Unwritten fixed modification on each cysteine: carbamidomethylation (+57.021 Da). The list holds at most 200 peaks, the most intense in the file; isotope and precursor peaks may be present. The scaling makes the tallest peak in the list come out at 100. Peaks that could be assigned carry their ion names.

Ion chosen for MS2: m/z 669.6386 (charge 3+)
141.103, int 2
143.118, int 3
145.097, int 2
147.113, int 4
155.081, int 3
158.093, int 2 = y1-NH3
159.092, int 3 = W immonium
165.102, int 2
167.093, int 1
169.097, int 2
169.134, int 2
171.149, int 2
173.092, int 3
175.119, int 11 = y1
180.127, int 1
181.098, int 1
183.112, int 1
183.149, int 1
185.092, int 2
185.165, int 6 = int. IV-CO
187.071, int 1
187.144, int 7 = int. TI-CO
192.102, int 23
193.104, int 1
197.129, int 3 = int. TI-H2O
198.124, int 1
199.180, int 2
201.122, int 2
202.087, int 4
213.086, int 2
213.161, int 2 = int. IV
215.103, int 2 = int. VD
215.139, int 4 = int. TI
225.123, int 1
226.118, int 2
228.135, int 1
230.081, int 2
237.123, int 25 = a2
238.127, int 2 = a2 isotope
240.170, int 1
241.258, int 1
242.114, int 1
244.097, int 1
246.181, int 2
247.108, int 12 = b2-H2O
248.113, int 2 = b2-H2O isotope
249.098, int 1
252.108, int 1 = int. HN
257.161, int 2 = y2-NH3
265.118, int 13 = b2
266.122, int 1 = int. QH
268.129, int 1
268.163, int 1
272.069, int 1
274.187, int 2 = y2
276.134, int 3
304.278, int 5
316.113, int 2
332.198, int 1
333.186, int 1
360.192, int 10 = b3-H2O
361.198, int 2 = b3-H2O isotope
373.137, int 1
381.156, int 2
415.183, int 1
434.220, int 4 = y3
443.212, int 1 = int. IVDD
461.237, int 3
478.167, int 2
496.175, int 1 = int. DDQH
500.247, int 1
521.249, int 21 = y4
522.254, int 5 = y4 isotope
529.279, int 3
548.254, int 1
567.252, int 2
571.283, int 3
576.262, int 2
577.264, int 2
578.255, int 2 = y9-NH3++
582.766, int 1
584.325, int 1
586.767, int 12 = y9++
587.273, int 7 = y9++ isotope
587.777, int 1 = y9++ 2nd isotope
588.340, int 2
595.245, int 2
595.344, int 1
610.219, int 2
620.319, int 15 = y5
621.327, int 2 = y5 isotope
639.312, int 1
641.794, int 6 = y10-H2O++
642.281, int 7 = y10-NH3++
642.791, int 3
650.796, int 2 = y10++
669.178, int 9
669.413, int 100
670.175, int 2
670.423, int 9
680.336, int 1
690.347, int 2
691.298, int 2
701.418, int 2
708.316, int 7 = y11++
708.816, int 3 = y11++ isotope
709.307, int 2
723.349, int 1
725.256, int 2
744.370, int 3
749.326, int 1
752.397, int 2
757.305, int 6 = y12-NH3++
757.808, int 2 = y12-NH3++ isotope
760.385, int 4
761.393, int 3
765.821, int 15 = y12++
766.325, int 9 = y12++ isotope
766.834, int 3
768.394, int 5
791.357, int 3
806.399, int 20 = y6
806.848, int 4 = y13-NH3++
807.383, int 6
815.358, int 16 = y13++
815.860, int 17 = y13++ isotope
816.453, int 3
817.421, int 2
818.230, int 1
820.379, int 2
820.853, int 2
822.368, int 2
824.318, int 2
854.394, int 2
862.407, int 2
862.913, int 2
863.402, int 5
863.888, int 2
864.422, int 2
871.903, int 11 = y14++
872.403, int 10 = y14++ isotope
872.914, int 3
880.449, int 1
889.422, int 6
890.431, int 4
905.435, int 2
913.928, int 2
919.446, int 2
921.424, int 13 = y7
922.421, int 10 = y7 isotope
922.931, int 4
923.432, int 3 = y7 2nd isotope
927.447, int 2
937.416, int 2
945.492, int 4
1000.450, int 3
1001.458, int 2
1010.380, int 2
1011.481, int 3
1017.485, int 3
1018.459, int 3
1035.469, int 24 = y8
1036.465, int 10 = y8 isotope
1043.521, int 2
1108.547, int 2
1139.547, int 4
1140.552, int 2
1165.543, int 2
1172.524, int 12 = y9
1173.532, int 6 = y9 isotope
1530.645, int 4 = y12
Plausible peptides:
1. YTIVDDQHNDWVSCVR, 0.99
Mods: only the fixed ones
Precursor error: -0.6 ppm
Matched intensity: 51%
Measured neutral mass: 2005.894 Da

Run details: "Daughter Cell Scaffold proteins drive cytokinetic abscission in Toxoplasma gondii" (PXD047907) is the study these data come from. In terms of species, the sample is from Toxoplasma gondii GT1. Enzyme: trypsin. Instrument: Q Exactive.